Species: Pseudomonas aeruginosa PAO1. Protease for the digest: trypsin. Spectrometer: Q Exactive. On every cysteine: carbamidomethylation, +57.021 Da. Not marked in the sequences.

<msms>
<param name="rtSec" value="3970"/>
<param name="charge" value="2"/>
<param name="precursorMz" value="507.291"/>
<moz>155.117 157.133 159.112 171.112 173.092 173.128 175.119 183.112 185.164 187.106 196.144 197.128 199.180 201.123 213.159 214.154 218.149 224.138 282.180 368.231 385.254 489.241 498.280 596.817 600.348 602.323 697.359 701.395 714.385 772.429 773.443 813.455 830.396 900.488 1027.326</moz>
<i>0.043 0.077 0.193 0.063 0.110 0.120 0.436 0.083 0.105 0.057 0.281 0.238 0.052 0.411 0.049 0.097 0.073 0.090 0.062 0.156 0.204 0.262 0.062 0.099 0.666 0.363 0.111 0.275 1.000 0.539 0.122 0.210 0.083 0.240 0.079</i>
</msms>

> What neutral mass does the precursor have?
First m/z − 1.00728, then × 2: 1012.567 Da.

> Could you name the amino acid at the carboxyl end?
R (arginine).

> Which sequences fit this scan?
LSVNGGTPLR (confidence 0.99)

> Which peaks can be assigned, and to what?
mz,ion
714.385,y7
600.348,y6
175.119,y1
201.123,b2
900.488,y9
813.455,y8
385.254,y3
159.112,int(SV-CO)
368.231,y3-NH3
173.128,a2
697.359,y7-NH3
183.112,b2-H2O
282.180,b3-H2O
498.280,prec-H2O^2+
187.106,int(SV)

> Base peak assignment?
You are looking at y7 at m/z 714.385, which corresponds to the last 7 residues (NGGTPLR), charge 1+.

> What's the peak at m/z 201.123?
The identity of the m/z 201.123 peak is b2: the first 2 residues (LS), charge 1+.

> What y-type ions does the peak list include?
y1, y3, y6, y7, y8 and y9.

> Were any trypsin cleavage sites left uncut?
There are none.